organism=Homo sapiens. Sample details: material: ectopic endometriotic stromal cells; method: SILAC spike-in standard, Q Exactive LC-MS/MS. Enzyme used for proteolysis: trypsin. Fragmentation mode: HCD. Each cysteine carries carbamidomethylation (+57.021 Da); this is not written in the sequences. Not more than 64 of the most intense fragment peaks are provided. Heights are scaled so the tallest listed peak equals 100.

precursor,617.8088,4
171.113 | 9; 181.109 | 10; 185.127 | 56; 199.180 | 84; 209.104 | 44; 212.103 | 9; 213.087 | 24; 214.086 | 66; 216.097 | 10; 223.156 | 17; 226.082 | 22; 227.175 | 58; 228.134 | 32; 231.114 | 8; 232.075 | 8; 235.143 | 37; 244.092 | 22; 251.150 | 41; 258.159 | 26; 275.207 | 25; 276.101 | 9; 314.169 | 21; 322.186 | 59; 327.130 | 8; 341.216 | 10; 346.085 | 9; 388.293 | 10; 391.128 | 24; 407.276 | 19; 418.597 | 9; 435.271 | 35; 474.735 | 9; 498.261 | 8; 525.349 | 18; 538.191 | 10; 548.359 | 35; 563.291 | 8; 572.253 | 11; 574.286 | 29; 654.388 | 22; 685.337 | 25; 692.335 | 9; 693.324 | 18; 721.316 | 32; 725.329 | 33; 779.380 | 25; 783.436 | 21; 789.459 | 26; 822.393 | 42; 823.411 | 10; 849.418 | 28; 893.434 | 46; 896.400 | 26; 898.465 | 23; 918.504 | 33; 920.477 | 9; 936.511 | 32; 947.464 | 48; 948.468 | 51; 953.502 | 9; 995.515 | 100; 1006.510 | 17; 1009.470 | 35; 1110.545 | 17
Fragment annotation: 275.207 y2 +KK | 388.293 y3 +L | 525.349 y4 +H | 654.388 y5 +E | 783.436 y6 +E | 898.465 y7 +D | 995.515 y8 +P | 498.261 y8++ | 1110.545 y9 +D | 693.324 y11++ +M[Oxidation]Q | 227.175 b2 +IL | 435.271 b4 +AH | 548.359 b5 +L | 936.511 b9 | 789.459 b8-H2O | 918.504 b9-H2O | 199.180 a2 | 407.276 a4 | 823.411 p+++ | 322.186 int(LAH) | 391.128 int(M[Oxidation]QD) | 721.316 int(PDEEHL)
Peptide call: ILAHLTGTEFM[Oxidation]QDPDEEHLKK
Confidence: 0.99
Chemical formula: C108H170N28O36S
Monoisotopic mass: 2467.2053 Da
Precursor mass error: +0.3 ppm
Protein match: PDZ and LIM domain protein 7 (PDLIM7, Q9NR12)
Location: 169-189
Precursor neutral mass: 2467.206 Da
Order taken from the database: A3-H4, T6-E9, M11-Q12